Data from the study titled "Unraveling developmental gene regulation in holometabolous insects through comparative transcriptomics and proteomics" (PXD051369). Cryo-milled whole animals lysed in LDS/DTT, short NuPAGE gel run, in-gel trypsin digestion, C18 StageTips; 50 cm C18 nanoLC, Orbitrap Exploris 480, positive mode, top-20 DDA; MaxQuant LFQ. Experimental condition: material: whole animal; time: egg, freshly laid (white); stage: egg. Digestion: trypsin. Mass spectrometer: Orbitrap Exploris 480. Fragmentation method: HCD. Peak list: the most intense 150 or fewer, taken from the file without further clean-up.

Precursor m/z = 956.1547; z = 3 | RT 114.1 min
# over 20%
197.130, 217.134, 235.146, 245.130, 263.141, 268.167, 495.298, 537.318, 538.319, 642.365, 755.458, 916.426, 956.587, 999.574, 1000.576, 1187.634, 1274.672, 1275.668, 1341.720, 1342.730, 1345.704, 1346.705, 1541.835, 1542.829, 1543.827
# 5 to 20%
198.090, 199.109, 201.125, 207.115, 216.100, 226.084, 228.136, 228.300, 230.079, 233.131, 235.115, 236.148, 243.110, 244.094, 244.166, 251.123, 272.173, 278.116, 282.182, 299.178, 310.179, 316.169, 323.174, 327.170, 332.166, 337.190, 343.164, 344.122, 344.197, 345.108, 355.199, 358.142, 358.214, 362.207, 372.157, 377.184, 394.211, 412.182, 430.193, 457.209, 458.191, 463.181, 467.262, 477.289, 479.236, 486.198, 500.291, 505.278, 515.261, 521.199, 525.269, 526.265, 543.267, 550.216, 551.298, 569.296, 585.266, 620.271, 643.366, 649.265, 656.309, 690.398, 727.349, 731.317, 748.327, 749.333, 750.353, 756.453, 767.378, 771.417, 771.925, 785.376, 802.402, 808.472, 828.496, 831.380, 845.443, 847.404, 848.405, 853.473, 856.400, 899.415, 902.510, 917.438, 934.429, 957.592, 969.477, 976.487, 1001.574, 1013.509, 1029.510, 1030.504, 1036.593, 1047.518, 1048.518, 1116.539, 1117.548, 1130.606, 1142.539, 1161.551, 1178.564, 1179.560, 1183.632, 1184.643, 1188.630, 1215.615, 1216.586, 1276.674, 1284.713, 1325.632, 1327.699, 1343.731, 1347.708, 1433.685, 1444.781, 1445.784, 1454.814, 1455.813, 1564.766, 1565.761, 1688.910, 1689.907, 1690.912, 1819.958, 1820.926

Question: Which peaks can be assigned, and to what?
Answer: 310.179 (y2 +YK), 495.298 (y3 +K[Carbamidomethyl]), 642.365 (y4 +F), 755.458 (y5 +I), 902.510 (y6 +F), 999.574 (y7 +P), 500.291 (y7(2+)), 1130.606 (y8 +M), 1187.634 (y9 +G), 1274.672 (y10 +S), 1345.704 (y11 +A), 1444.781 (y12 +V), 1541.835 (y13 +P), 771.417 (y13(2+)), 1688.910 (y14 +F), 1819.958 (y15 +M), 263.141 (b2 +VY), 377.184 (b3 +N), 620.271 (b5 +QD), 748.327 (b6 +Q), 847.404 (b7 +V), 934.429 (b8 +S), 1047.518 (b9 +I), 1178.564 (b10 +M), 1325.632 (b11 +F), 477.289 (y3-H2O), 1327.699 (y11-H2O), 245.130 (b2-H2O), 731.317 (b6-NH3), 916.426 (b8-H2O), 1029.510 (b9-H2O), 1030.504 (b9-NH3), 1161.551 (b10-NH3), 235.146 (a2), 197.130 (internal-PV), 198.090 (internal-ASG-H2O), 201.125 (internal-SI), 216.100 (internal-ASG), 228.136 (internal-QV), 243.110 (internal-NQ), 244.094 (internal-QD), 268.167 (internal-PVA), 278.116 (internal-YN), 332.166 (internal-SIM), 343.164 (internal-DQV), 344.197 (internal-FPV), 355.199 (internal-PVAS), 358.214 (internal-PFI), 372.157 (internal-QDQ), 430.193 (internal-DQVS), 479.236 (internal-SIMF), 486.198 (internal-NQDQ), 543.267 (internal-PVASGM), 690.398 (internal-PFIFK[Carbamidomethyl]), 853.473 (internal-PFIFK[Carbamidomethyl]Y), 236.148 (a2 M+1), 643.366 (y4 M+1), 749.333 (b6 M+1), 771.925 (y13(2+) M+1), 848.405 (b7 M+1), 917.438 (b8-H2O M+1), 1000.576 (y7 M+1), 1001.574 (y7 M+2), 1048.518 (b9 M+1), 1179.560 (b10 M+1), 1188.630 (y9 M+1), 1275.668 (y10 M+1), 1276.674 (y10 M+2), 1346.705 (y11 M+1), 1347.708 (y11 M+2), 1445.784 (y12 M+1), 1542.829 (y13 M+1), 1543.827 (y13 M+2), 1689.907 (y14 M+1), 1690.912 (y14 M+2)

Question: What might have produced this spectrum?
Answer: VYNQDQVSIMFPVASGMPFIFK[Carbamidomethyl]YK
ID confidence: good

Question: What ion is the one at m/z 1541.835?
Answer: The signal at m/z 1541.835 corresponds to y13, namely the last 13 residues (PVASGMPFIFKYK), charge 1+.

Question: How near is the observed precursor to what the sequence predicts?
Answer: That is an error of +6.6 ppm, since the calculated m/z is 956.1484.